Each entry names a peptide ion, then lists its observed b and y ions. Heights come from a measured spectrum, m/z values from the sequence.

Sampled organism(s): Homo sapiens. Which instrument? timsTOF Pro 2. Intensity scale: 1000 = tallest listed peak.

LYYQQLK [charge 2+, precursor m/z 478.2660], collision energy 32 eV
[260.197, 205] "y2"|[388.255, 787] "y3"|[516.314, 631] "y4"|[679.377, 1000] "y5"|[696.335, 74] "b5"
[842.441, 394] "y6"

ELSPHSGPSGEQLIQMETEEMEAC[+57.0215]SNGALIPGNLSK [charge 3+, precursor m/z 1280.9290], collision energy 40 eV
[347.229, 682] "y3"|[615.346, 1000] "y6"|[780.886, 593] "b15++"|[841.514, 363] "y8"|[1083.616, 89] "y11"
[1205.040, 779] "y22++"|[1379.586, 336] "b25++"|[1613.720, 451] "b30++"

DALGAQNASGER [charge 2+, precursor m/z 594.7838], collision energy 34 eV
[357.177, 721] "b4"|[361.183, 640] "y3"|[448.215, 937] "y4"|[519.252, 585] "y5"|[633.295, 1000] "y6"
[761.354, 622] "y7"|[832.391, 739] "y8"|[889.412, 685] "y9"|[1002.496, 406] "y10"

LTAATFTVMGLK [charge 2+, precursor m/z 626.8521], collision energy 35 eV
[547.327, 894] "y5"|[648.375, 372] "y6"|[795.443, 1000] "y7"|[896.491, 468] "y8"|[967.528, 128] "y9"
[1038.565, 277] "y10"|[1106.591, 213] "b11"|[1139.613, 745] "y11"

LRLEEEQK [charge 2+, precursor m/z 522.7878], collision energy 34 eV
[512.319, 304] "b4"|[641.362, 536] "b5"|[770.404, 688] "b6"|[775.383, 888] "y6"|[898.463, 1000] "b7"

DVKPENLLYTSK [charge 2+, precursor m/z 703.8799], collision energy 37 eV
[215.103, 493] "b2"|[234.145, 730] "y2"|[335.193, 421] "y3"|[343.198, 72] "b3"|[498.256, 263] "y4"
[611.340, 171] "y5"|[683.336, 362] "b6"|[724.424, 184] "y6"|[796.420, 480] "b7"|[838.467, 276] "y7"
[909.504, 329] "b8"|[967.509, 335] "y8"|[1064.562, 1000] "y9"|[1072.567, 355] "b9"

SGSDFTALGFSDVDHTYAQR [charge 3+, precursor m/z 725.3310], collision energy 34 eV
[347.120, 629] "b4"|[374.215, 348] "y3"|[445.709, 548] "y7++"|[495.244, 659] "y8++"|[537.278, 578] "y4"
[596.273, 541] "y10++"|[638.326, 193] "y5"|[666.273, 74] "b7"|[669.807, 896] "y11++"|[698.318, 881] "y12++"
[754.860, 459] "y13++"|[775.385, 437] "y6"|[790.379, 1000] "y14++"|[836.378, 237] "b9"|[840.902, 563] "y15++"
[890.411, 259] "y7"|[914.437, 319] "y16++"|[971.950, 341] "y17++"|[983.447, 563] "b10"|[989.480, 244] "y8"
[1000.437, 533] "b19++"|[1043.977, 719] "y19++"|[1104.507, 385] "y9"|[1191.539, 385] "y10"|[1338.607, 400] "y11"

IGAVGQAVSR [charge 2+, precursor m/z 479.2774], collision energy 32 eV
[526.298, 458] "b6"|[560.315, 771] "y5"|[617.337, 833] "y6"|[716.405, 490] "y7"|[783.436, 854] "b9"
[787.442, 1000] "y8"|[844.464, 552] "y9"

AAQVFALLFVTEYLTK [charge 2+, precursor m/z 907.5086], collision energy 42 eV
[271.140, 679] "b3"|[517.277, 547] "b5"|[524.308, 1000] "y4"|[588.314, 394] "b6"|[653.350, 146] "y5"
[701.398, 358] "b7"|[754.398, 394] "y6"|[814.482, 467] "b8"|[853.467, 336] "y7"|[961.551, 153] "b9"
[1000.535, 533] "y8"|[1113.619, 161] "y9"|[1226.703, 161] "y10"|[1297.740, 358] "y11"|[1444.809, 146] "y12"

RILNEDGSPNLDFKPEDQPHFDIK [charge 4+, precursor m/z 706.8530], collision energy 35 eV
[270.192, 536] "b2"|[371.198, 618] "b6++"|[375.224, 1000] "y3"|[383.277, 273] "b3"|[497.319, 509] "b4"
[626.362, 827] "b5"|[659.351, 527] "y5"|[677.344, 864] "y11++"|[741.389, 264] "b6"|[756.404, 727] "y6"
[798.410, 318] "b7"|[800.410, 391] "b14++"|[884.462, 664] "y7"|[885.442, 636] "b8"|[970.971, 655] "b17++"
[982.495, 209] "b9"|[1035.000, 173] "b18++"|[1225.585, 518] "y10"|[1353.680, 573] "y11"

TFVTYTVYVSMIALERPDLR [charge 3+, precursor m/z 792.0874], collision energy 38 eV
[288.203, 625] "y2"|[348.192, 969] "b3"|[403.230, 182] "y3"|[449.239, 240] "b4"|[656.384, 391] "y5"
[781.922, 286] "y13++"|[831.456, 271] "y14++"|[881.980, 292] "y15++"|[963.511, 323] "y16++"|[969.548, 417] "y8"
[1014.035, 1000] "y17++"|[1063.569, 234] "y18++"

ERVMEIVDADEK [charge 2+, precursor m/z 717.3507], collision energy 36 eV
[276.155, 510] "y2"|[391.182, 804] "y3"|[462.219, 814] "y4"|[516.260, 235] "b4"|[577.246, 716] "y5"
[645.302, 1000] "b5"|[676.315, 314] "y6"|[758.387, 873] "b6"|[857.455, 108] "b7"|[972.482, 422] "b8"
[1043.519, 569] "b9"|[1049.482, 863] "y9"|[1148.550, 441] "y10"|[1158.546, 490] "b10"|[1287.589, 353] "b11"

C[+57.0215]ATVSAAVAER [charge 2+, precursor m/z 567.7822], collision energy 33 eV
[333.123, 396] "b3"|[375.199, 834] "y3"|[432.191, 928] "b4"|[545.304, 554] "y5"|[616.341, 266] "y6"
[661.297, 367] "b7"|[703.373, 964] "y7"|[802.442, 302] "y8"|[903.489, 1000] "y9"

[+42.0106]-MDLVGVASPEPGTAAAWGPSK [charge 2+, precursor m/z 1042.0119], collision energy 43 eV
[289.085, 241] "b2"|[331.198, 451] "y3"|[388.219, 210] "y4"|[402.169, 299] "b3"|[501.238, 1000] "b4"
[558.259, 585] "b5"|[574.298, 250] "y5"|[645.336, 375] "y6"|[657.328, 290] "b6"|[716.373, 241] "y7"
[728.365, 245] "b7"|[787.410, 219] "y8"|[815.397, 107] "b8"|[1041.492, 94] "b10"|[1042.532, 295] "y11"
[1171.574, 214] "y12"|[1195.566, 152] "b12"|[1268.627, 94] "y13"|[1355.659, 98] "y14"|[1426.696, 263] "y15"
[1582.786, 201] "y17"